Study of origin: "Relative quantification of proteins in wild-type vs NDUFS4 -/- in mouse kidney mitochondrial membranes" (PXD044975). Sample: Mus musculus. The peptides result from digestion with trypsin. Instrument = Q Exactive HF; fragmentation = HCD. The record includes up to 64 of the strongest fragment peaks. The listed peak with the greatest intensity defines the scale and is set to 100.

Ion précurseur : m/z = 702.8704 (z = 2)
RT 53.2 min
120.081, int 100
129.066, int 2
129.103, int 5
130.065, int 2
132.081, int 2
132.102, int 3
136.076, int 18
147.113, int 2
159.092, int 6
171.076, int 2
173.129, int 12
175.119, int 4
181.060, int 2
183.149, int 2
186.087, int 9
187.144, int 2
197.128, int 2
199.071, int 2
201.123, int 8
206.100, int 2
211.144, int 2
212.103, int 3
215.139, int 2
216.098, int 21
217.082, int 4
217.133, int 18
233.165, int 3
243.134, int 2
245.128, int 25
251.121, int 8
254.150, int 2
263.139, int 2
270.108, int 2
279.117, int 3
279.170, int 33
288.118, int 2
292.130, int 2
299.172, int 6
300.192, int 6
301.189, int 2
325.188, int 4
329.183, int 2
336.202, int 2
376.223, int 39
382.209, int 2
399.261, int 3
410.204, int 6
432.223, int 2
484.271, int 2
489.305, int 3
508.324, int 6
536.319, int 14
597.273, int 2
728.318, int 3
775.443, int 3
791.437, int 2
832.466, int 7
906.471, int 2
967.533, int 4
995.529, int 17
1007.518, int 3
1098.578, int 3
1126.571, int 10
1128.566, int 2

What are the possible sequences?
#1 SIVVHPAAGYMFL, probability 99%

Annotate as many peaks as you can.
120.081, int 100 imm(F)
129.066, int 2 int AG
129.103, int 5 ?
130.065, int 2 ?
132.081, int 2 ?
132.102, int 3 y1
136.076, int 18 imm(Y)
147.113, int 2 ?
159.092, int 6 ?
171.076, int 2 ?
173.129, int 12 a2
175.119, int 4 ?
181.060, int 2 ?
183.149, int 2 ?
186.087, int 9 ?
187.144, int 2 ?
197.128, int 2 ?
199.071, int 2 ?
201.123, int 8 b2
206.100, int 2 ?
211.144, int 2 ?
212.103, int 3 ?
215.139, int 2 ?
216.098, int 21 ?
217.082, int 4 ?
217.133, int 18 ?
233.165, int 3 ?
243.134, int 2 ?
245.128, int 25 ?
251.121, int 8 int MF-CO
254.150, int 2 ?
263.139, int 2 ?
270.108, int 2 ?
279.117, int 3 int MF
279.170, int 33 y2
288.118, int 2 ?
292.130, int 2 int AGY
299.172, int 6 ?
300.192, int 6 b3
301.189, int 2 ?
325.188, int 4 ?
329.183, int 2 ?
336.202, int 2 int VVH
376.223, int 39 ?
382.209, int 2 ?
399.261, int 3 b4
410.204, int 6 ?
432.223, int 2 ?
484.271, int 2 ?
489.305, int 3 ?
508.324, int 6 a5
536.319, int 14 b5
597.273, int 2 ?
728.318, int 3 ?
775.443, int 3 b8
791.437, int 2 ?
832.466, int 7 b9
906.471, int 2 ?
967.533, int 4 a10
995.529, int 17 b10
1007.518, int 3 ?
1098.578, int 3 a11
1126.571, int 10 b11
1128.566, int 2 ?

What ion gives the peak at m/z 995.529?
m/z 995.529: b10, the first 10 residues (SIVVHPAAGY), charge 1+.

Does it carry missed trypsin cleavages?
No.

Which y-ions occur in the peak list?
y1 and y2.